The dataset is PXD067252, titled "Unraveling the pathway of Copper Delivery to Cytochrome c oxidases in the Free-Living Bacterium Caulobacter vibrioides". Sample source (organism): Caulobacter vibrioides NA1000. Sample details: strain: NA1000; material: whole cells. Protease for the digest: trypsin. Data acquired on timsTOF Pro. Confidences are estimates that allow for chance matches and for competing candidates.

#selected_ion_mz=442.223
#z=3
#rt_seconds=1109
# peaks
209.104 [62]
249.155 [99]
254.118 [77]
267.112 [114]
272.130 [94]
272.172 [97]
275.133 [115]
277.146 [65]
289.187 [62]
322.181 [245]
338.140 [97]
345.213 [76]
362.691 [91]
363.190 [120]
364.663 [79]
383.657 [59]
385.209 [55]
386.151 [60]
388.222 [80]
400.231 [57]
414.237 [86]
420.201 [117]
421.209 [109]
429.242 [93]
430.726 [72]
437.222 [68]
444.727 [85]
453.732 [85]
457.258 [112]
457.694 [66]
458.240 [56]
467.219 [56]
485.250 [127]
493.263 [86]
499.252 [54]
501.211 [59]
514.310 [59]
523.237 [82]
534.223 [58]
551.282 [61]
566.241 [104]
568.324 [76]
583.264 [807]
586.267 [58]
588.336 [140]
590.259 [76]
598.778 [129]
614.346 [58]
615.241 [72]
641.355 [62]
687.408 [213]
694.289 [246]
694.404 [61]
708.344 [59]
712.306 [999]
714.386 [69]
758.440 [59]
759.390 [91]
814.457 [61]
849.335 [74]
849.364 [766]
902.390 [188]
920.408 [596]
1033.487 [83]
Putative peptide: KYLAHEYMNR (99%)
Modified residues: none; Elemental formula: C59H89N17O16S; Calculated monoisotopic mass: 1323.6394 Da; Cleavages seen: 7 of 9; Protein's organism: Caulobacter vibrioides; Neutral mass: 1323.647 Da; Order taken from the database: M8-R10
Ions assigned: y3 420.201, y4 583.264, y5 712.306, y6 849.364, y7 920.408, y8 1033.487, y9^2+ 598.778, y4-NH3 566.241, y5-H2O 694.289, y7-H2O 902.390, y9-NH3^2+ 590.259, b3-NH3 388.222, b6-H2O^2+ 362.691, AH internal 209.104, YLAH internal 485.250, AHEY internal 501.211